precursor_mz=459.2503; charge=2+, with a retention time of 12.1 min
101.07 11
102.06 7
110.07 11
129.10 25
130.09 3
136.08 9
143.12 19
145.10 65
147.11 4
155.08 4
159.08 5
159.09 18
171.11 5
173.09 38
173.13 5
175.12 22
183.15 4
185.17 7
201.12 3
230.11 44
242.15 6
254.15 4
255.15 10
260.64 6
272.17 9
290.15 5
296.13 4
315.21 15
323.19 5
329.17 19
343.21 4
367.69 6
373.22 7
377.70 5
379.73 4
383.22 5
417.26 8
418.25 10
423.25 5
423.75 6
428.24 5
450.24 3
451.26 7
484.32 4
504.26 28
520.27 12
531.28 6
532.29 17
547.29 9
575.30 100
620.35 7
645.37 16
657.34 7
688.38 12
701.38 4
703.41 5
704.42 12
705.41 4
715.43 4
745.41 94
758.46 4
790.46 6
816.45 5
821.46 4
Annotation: 143.12: internal GI-CO, 145.10: a2, 155.08: b2-H2O, 171.11: internal GI, 173.09: b2, 175.12: y1, 230.11: b3, 255.15: y2-NH3, 272.17: y2, 373.22: y3, 450.24: precursor-H2O 2+, 504.26: y4, 575.30: y5, 688.38: y6, 745.41: y7, 816.45: y8
Candidate sequences:
* TAGIAMTPR | 99%
PTMs: none; Formula: C38H68N12O12S; Calculated monoisotopic mass: 916.4800 Da; Precursor mass error: +6.5 ppm; From protein: Conserved protein (DEACI_0590, A0A8S0WLB9); Protein positions: 36-44; Precursor neutral mass: 916.486 Da; Residues the ladder does not order: none

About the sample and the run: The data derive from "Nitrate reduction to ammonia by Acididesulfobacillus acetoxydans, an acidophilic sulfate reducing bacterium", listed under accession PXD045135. The sample analysed here came from Acididesulfobacillus acetoxydans. The sample: strain: DSM 29876; material: cells; medium: anoxic basal medium with glycerol and yeast extract; time: mid-exponential phase; treatment: sulfate as electron acceptor (20 mM sulfate). Protein cleavage by trypsin. MS/MS on Orbitrap Exploris 480, fragmentation by HCD.